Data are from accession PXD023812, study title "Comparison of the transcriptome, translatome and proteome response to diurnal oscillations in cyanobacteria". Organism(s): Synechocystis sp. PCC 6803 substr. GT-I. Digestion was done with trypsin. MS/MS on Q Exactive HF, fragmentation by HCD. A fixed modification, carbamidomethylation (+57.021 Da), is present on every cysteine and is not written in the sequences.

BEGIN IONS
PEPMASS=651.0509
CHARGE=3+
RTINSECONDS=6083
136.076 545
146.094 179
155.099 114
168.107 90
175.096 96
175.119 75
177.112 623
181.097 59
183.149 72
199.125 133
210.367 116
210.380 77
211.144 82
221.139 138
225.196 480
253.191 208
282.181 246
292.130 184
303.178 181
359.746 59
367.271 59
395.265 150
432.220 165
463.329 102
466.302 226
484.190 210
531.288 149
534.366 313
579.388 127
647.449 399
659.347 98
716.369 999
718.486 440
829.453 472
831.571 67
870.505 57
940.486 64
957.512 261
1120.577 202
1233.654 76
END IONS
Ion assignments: 716.37 = y7, 136.08 = Imm-Y, 225.20 = a2, 829.45 = y8, 718.49 = b7, 647.45 = b6, 534.37 = b5, 957.51 = y9, 282.18 = PLA internal, 466.30 = PLALA internal, 253.19 = b2, 1120.58 = y10, 292.13 = YQ internal, 303.18 = y3, 432.22 = y4, 395.27 = LPLA internal, 531.29 = y5, 579.39 = PLALAL internal, 463.33 = b4, 659.35 = y6, 211.14 = LP internal, 1233.65 = y11, 175.12 = y1, 183.15 = LP-CO internal, 831.57 = b8, 940.49 = y9-NH3
Suggested sequence: [Delta:H(2)C(2)]-LLPLALALYQLGQVEGAR (high, 85%)
Mods: an acetaldehyde adduct on the N-terminus; Monoisotopic mass: 1950.1302 Da; Bonds covered: 14 of 17; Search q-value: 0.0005; Species: Synechocystis sp.; Measured neutral mass: 1950.131 Da; Residues the ladder does not order: L1-L2, P3-L4, G16-A17